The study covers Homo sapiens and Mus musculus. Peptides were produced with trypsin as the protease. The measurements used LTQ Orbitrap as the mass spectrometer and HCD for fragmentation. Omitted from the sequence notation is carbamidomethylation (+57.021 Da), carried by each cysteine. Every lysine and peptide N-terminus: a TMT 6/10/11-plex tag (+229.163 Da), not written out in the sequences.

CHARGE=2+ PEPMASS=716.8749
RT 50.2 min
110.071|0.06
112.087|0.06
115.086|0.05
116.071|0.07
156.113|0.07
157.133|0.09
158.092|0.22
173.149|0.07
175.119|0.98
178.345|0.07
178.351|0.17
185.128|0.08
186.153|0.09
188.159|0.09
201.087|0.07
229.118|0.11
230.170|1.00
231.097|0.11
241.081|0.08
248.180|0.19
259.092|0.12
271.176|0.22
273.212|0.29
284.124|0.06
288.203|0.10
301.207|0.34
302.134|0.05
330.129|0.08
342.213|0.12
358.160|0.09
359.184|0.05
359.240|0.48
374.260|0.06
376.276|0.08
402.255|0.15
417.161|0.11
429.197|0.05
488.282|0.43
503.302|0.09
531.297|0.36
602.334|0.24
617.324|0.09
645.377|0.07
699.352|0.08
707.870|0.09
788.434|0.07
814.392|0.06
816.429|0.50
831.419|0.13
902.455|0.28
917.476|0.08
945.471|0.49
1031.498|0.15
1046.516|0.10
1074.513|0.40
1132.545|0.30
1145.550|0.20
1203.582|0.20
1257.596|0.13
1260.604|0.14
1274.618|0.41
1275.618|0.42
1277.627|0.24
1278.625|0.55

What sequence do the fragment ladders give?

Precursor record: m/z 716.8749 | charge 2+ | neutral mass 1431.735 Da.

y ions read from the C-terminal end; the starting point is water plus a proton (19.018):
y1 175.119: +156.101 = R
y2 288.203: +113.084 = L/I
y3 359.240: +71.037 = A
y4 488.282: +129.042 = E
y5 617.324: +129.042 = E
y7 831.419: +214.095 = perhaps D + V (order unknown)
y8 902.455: +71.036 = A
y9 1031.498: +129.043 = E
y10 1132.545: +101.047 = T
Going from the last y ion to the whole peptide (MH+): 300.20 = A with the terminal +229.16

With a proton (1.007) as the starting point, the b ladder from the N-terminus reads:
b1 301.207: +300.200 = A with the terminal +229.16
b2 402.255: +101.048 = T
b3 531.297: +129.042 = E
b4 602.334: +71.037 = A
b6 816.429: +214.095 = perhaps D + V (order unknown)
b7 945.471: +129.042 = E
b8 1074.513: +129.042 = E
b9 1145.550: +71.037 = A
Whole peptide (MH+, less water) minus the last b ion: 269.18 = perhaps L/I + R (order unknown)

Sequence with mass gaps: ATEA(214.095 Da)EEALR. Mass does not tell L from I, so L stands for either.

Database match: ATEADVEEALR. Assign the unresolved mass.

214.095: DV, 214.095 by calculation
The whole peptide comes to 1431.741 Da, against 1431.735 measured.

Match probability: 0.99
What each peak is:
ion	m/z
R-NH3 immonium	112.09
internal AL-CO	157.13
y1-NH3	158.09
y1	175.12
internal AL	185.13
internal EA	201.09
internal VE	229.12
intact tag	230.17
internal TE	231.10
internal EE-H2O	241.08
internal EE	259.09
y2-NH3	271.18
a1	273.21
internal TEA-H2O	284.12
y2	288.20
b1	301.21
internal TEA	302.13
internal EEA	330.13
y3-NH3	342.21
internal VEE	358.16
y3	359.24
a2	374.26
b2	402.26
internal TEAD	417.16
internal VEEA	429.20
y4	488.28
a3	503.30
b3	531.30
b4	602.33
y5	617.32
b5-H2O	699.35
prec-H2O++	707.87
a6	788.43
y7-NH3	814.39
b6	816.43
y7	831.42
y8	902.46
a7	917.48
b7	945.47
y9	1031.50
a8	1046.52
b8	1074.51
y10	1132.55
b9	1145.55